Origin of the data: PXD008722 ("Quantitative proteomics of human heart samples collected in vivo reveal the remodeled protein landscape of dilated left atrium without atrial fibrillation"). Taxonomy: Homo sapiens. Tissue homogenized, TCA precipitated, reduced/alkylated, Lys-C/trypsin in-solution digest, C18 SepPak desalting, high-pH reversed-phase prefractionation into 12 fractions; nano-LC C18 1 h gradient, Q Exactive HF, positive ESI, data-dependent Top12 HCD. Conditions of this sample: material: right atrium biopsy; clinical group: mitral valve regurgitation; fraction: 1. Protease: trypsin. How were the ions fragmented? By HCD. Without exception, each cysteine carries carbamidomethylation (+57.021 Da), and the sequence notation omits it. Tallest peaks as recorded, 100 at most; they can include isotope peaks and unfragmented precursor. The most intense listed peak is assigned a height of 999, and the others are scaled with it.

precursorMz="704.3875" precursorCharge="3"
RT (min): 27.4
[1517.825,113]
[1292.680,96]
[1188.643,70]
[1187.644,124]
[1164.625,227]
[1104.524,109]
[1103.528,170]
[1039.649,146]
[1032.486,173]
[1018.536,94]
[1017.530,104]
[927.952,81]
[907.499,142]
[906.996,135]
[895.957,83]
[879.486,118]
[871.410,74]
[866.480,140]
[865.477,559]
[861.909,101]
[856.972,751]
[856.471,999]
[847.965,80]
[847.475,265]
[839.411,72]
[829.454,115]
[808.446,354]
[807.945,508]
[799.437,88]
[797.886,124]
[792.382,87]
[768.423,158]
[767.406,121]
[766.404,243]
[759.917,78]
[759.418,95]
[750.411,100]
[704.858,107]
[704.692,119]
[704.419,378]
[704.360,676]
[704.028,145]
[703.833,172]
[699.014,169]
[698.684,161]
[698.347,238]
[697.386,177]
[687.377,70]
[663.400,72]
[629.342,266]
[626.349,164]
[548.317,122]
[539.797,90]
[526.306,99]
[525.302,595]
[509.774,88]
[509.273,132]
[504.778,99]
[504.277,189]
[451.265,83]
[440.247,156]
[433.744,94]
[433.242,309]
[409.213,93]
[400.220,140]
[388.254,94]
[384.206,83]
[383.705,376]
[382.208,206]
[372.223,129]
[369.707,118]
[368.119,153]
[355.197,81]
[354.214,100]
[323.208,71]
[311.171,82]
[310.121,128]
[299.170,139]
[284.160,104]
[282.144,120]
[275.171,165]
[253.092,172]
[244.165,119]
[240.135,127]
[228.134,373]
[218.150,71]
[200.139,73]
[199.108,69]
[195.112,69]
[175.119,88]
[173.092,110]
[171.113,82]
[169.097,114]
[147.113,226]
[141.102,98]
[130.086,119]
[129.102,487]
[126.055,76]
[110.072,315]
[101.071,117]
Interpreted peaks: y1-H2O = 129.102 | y1-NH3 = 130.086 | internal-AP-CO = 141.102 | y1 = 147.113 | internal-AP = 169.097 | internal-GL = 171.113 | internal-AT = 173.092 | internal-PP = 195.112 | internal-TP = 199.108 | a3 = 200.139 | b3 = 228.134 | internal-PAA = 240.135 | y2 = 244.165 | internal-PPS = 282.144 | b4 = 299.170 | internal-PPK = 323.208 | internal-PKGA = 354.214 | a5 = 372.223 | b5-H2O = 382.208 | b5 = 400.220 | y9^2+ = 433.242 | y9^2+ 13C = 433.744 | internal-PPKGA = 451.265 | y5 = 525.302 | y5 13C = 526.306 | internal-PPPKGA = 548.317 | y6 = 626.349 | y7 = 697.386 | y8-H2O = 750.411 | y16^2+ = 759.418 | y16^2+ 13C = 759.917 | y8 = 768.423 | y17-NH3^2+ = 799.437 | y17^2+ = 807.945 | y17^2+ 13C = 808.446 | y18-NH3^2+ = 847.965 | y18^2+ = 856.471 | y18^2+ 13C = 856.972 | y9 = 865.477 | y9 13C = 866.480 | y19^2+ = 906.996 | y19^2+ 13C = 907.499 | y12 = 1164.625 | y14 = 1292.680 | y16 = 1517.825
Candidates:
1. GGLATPPPKGAPTTPAATPPSPK (0.99)
Mods: none
Elemental formula: C95H155N25O29
Calculated monoisotopic mass: 2110.1423 Da
Precursor mass error: -0.7 ppm
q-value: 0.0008
Source protein: Nascent polypeptide-associated complex subunit alpha, muscle-specific form (NACA, E9PAV3)
Species: Homo sapiens
Measured neutral mass: 2110.141 Da
Stretches of unproven order: G1-L3, P8-K9, G10-A11, P12-T14, P19-S21